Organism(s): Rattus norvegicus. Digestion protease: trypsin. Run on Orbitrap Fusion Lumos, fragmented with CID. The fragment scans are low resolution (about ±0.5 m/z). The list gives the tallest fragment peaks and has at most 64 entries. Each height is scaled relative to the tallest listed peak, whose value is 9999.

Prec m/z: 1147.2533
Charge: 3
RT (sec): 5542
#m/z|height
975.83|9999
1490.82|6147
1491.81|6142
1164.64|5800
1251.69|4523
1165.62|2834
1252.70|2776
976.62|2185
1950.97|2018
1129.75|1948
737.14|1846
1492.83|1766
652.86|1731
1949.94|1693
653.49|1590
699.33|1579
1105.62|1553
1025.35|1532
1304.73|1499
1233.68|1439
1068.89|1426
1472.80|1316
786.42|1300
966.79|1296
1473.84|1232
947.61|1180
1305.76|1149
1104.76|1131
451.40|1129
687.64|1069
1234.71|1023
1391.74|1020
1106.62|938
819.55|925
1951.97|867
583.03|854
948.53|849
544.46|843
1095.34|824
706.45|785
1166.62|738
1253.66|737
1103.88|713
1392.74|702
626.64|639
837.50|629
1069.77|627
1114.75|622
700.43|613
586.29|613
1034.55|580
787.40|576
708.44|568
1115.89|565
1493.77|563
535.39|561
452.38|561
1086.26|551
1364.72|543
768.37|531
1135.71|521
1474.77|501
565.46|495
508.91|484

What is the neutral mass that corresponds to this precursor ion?
By the relation M = (m/z − 1.00728) × 3, M is 3438.738 Da.

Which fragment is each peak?
451.40 [y1]; 708.44 [y3]; 837.50 [y4]; 1164.64 [y7]; 583.03 [y7++]; 1251.69 [y8]; 626.64 [y8++]; 1364.72 [y9]; 1949.94 [y14]; 975.83 [y14++]; 1025.35 [y15++]; 1068.89 [y16++]; 535.39 [b2]; 706.45 [b5]; 819.55 [b6]; 947.61 [b7]; 1034.55 [b8]; 1105.62 [b9]; 1233.68 [b10]; 1304.73 [b11]; 652.86 [b11++]; 1391.74 [b12]; 1490.82 [b13]; 1472.80 [b13-H2O]; 737.14 [b13-H2O++]; 1086.26 [b19-H2O++]; 1129.75 [b20-H2O++]; 1095.34 [b19++ or y17-H2O++]; 1106.62 [b9 isotope]; 1165.62 [y7 isotope]; 1234.71 [b10 isotope]; 1252.70 [y8 isotope]; 1305.76 [b11 isotope]; 1392.74 [b12 isotope]; 1473.84 [b13-H2O isotope]; 1491.81 [b13 isotope]; 1950.97 [y14 isotope]

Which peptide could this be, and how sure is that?
1) [TMTpro]-MVGGGLQSAQASVPTEEELSPTEEEQK[TMTpro]: 0.99

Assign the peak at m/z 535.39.
Ion: b2. m/z: 535.39. Corresponds to the first 2 residues (MV), charge 1+.

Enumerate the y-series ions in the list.
y1, y3, y4, y7, y8, y9, y14, y15 and y16.